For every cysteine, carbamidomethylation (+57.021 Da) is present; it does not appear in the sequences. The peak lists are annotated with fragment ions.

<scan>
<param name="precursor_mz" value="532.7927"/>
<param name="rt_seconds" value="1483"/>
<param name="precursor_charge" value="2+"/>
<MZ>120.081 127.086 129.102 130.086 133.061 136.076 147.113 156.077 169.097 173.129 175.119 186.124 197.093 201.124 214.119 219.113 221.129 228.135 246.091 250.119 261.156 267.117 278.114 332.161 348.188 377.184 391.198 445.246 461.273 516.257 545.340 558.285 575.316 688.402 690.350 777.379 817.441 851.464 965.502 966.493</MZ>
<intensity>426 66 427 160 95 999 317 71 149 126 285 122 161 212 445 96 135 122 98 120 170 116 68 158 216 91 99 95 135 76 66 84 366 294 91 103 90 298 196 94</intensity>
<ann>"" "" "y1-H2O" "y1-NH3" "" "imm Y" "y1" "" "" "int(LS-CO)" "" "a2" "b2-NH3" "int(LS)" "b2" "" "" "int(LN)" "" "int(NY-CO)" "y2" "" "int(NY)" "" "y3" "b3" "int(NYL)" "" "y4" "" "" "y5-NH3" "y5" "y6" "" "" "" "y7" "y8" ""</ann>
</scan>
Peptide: VNYLNLSNK - almost certain
Mods: none
Chemical formula: C47H77N13O15
Theoretical neutral mass: 1063.5662 Da
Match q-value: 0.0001
Residues the ladder does not order: none

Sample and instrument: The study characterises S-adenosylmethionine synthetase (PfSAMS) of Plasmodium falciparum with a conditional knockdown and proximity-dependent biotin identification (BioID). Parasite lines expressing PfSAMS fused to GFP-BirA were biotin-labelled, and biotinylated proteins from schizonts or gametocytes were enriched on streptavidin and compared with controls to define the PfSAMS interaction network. The sample: organism: Plasmodium falciparum; strain: NF54; extract: streptavidin pull-down of biotinylated proteins; method: nanoLC-MS/MS Orbitrap Exploris 480 DDA positive mode. Digested with trypsin. MS2 fragmentation method: HCD.